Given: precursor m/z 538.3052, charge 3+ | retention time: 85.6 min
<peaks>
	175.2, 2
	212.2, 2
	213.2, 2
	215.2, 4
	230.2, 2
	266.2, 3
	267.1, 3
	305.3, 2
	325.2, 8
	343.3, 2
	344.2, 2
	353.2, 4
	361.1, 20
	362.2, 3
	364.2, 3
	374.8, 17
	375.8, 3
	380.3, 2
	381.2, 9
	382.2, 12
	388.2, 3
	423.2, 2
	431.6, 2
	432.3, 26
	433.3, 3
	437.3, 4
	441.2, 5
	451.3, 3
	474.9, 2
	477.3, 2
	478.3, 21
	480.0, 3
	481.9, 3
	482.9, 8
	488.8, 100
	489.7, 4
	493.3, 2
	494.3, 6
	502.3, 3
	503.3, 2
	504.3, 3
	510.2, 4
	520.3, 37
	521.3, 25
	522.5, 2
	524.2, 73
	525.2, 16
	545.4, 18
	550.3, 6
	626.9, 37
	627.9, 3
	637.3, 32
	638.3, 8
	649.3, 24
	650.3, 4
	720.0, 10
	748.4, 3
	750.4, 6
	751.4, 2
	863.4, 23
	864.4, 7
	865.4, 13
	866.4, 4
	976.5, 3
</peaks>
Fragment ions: 175.2 is y(1), 361.1 is y(2), 524.2 is y(3), 637.3 is y(4), 750.4 is y(5), 865.4 is y(6), 482.9 is y(7)++, 550.3 is b(3), 649.3 is b(4), 748.4 is b(5), 374.8 is b(5)++, 863.4 is b(6), 432.3 is b(6)++, 976.5 is b(7), 488.8 is b(7)++, 545.4 is b(8)++, 626.9 is b(9)++, 720.0 is b(10)++, 423.2 is b(6)-H2O++, 364.2 is a(1), 451.3 is a(2), 362.2 is y(2) M+1, 525.2 is y(3) M+1, 638.3 is y(4) M+1, 650.3 is b(4) M+1, 751.4 is y(5) M+1, 864.4 is b(6) M+1, 866.4 is y(6) M+1
Best match: [+304.2071]-SSAVVDLLYWR (prob. 99%)
Modified residues: a TMTpro tag on the N-terminus
Formula: C69[13C]7H118N16[15N]2O20
Calculated monoisotopic mass: 1611.8945 Da
Explained intensity: 70%
Bond coverage: 8 of 10
Species: Homo sapiens
Precursor neutral mass: 1611.894 Da

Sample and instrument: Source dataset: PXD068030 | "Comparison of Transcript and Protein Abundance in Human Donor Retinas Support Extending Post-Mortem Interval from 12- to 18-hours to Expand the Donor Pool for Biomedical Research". organism=Homo sapiens. Proteolytic enzyme: trypsin. The measurements used Orbitrap Eclipse as the mass spectrometer and CID for fragmentation. Low-resolution MS/MS; allow 0.5 m/z on fragment masses.